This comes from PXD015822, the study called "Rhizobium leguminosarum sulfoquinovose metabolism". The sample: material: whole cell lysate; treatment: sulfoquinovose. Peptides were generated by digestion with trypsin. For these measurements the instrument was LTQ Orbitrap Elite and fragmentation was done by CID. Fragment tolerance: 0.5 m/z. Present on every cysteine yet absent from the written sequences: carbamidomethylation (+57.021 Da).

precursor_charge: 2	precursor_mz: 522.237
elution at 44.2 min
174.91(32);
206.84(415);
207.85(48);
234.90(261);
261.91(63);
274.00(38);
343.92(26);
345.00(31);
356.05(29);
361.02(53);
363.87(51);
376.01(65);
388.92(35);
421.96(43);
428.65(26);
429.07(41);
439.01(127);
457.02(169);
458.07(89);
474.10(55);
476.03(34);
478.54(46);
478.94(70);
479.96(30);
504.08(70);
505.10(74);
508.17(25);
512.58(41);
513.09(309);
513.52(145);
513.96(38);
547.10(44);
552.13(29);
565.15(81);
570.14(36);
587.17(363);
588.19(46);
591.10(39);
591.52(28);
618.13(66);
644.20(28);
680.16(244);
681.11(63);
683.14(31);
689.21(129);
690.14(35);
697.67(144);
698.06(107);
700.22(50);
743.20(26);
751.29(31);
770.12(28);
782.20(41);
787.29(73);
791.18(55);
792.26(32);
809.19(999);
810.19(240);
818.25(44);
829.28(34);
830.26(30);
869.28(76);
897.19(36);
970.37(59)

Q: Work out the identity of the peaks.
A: [(261.91, "y2"), (361.02, "y3"), (508.17, "y4"), (565.15, "y5"), (680.16, "y6"), (809.19, "y7"), (478.54, "y8^2"), (234.90, "b2"), (478.94, "b4"), (683.14, "b6"), (782.20, "b7"), (897.19, "b8"), (547.10, "y5-H2O"), (791.18, "y7-H2O"), (206.84, "a2"), (513.09, "prec-H2O^2"), (479.96, "b4 M+1"), (681.11, "y6 M+1"), (810.19, "y7 M+1")]

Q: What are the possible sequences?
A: SFEDGFVDK
Match probability: 99%

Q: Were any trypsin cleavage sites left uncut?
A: None.

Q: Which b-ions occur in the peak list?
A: b2, b4, b6, b7 and b8.

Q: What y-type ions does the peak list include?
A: y2, y3, y4, y5, y6, y7 and y8.